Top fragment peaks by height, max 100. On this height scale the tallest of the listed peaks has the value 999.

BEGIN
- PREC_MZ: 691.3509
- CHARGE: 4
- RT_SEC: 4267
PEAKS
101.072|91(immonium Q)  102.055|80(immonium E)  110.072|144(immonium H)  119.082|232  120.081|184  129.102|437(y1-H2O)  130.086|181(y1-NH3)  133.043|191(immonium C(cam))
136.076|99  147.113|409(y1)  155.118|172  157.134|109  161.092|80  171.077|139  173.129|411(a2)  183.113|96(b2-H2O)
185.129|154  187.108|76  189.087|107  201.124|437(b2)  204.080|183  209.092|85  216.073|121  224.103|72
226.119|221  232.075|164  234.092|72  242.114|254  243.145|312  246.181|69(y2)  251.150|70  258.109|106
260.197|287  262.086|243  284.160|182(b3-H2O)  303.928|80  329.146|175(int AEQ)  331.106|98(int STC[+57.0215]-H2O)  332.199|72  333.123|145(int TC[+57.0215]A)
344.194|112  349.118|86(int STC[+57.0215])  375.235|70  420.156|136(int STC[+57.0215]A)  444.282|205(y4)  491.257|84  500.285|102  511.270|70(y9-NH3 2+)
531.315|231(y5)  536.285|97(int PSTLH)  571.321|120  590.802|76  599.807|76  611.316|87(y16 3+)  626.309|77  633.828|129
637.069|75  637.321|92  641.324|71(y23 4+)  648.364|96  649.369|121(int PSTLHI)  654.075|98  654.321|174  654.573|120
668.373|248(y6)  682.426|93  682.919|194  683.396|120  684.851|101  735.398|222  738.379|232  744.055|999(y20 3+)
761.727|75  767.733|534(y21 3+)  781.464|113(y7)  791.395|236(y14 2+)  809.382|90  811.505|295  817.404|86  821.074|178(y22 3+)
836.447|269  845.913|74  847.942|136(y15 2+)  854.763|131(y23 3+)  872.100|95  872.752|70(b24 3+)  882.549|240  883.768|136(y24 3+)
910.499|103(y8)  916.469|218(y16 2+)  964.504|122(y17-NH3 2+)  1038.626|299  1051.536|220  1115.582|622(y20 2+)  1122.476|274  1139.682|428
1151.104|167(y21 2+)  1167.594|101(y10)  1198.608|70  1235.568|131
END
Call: ISTC[+57.0215]APSTLHITQNAEQELHSPTVK - 99%
PTMs: carbamidomethylation on C4; Monoisotopic mass: 2761.3705 Da; Precursor error: +1.4 ppm; Organism: Mus musculus
Likely co-fragmented peptide: NKTGVAPIIDVVR, charge 2, m/z 691.41; its peaks: 243.145 [b2], 344.194 [b3], 500.285 [b5], 571.321 [b6], 811.505 [y7], 1038.626 [y10], 1139.682 [y11]

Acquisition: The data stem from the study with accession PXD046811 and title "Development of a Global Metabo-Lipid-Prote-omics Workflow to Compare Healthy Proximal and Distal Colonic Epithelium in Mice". Sample species: Mus musculus. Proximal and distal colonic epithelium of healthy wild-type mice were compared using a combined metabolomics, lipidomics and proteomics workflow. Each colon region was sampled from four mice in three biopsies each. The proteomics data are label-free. Recorded for this sample: genotype: wild type; health: healthy. The proteins were cleaved with trypsin. MS instrument: Q Exactive HF-X | fragmentation: HCD.